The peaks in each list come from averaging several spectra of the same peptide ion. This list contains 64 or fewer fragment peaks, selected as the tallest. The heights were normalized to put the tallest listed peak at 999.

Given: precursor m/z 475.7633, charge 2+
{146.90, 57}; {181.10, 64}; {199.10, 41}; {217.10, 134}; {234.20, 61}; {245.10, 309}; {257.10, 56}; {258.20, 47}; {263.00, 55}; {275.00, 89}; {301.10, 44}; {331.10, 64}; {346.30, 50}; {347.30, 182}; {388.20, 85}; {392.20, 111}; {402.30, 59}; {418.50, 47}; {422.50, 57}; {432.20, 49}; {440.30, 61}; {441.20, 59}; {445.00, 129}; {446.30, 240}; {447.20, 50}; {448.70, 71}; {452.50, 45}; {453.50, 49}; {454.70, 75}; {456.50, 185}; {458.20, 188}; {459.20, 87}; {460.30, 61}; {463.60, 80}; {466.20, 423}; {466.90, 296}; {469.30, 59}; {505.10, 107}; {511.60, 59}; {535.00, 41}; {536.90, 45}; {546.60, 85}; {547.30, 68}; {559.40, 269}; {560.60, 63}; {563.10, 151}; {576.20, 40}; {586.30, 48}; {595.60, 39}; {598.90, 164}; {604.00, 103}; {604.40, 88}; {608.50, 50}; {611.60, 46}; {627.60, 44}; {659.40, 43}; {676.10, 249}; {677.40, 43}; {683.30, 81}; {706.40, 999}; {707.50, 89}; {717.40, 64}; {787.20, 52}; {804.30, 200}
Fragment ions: 234.20: y2+; 347.30: y3+; 446.30: y4+; 559.40: y5+; 706.40: y6+; 245.10: b2+; 392.20: b3+; 505.10: b4+; 604.40: b5+; 717.40: b6+; 804.30: b7+; 586.30: b5-H2O+; 217.10: a2+ or y2-NH3+; 466.90: precursor-H2O++; 447.20: y4+ isotope; 560.60: y5+ isotope; 707.50: y6+ isotope
Best match: DEFLVLSK - 99%
PTMs: none; Chemical formula: C44H71N9O14; Intensity explained: 46%; Backbone bonds with an ion: 6 of 7; From protein: tRNA ligase 1 (trl1, Q10313); Residues: 360-367; Order taken from the database: D1-E2

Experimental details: This sample is of Schizosaccharomyces pombe origin. Peptide fragmentation: CID. Low-resolution MS/MS; allow 0.5 m/z on fragment masses.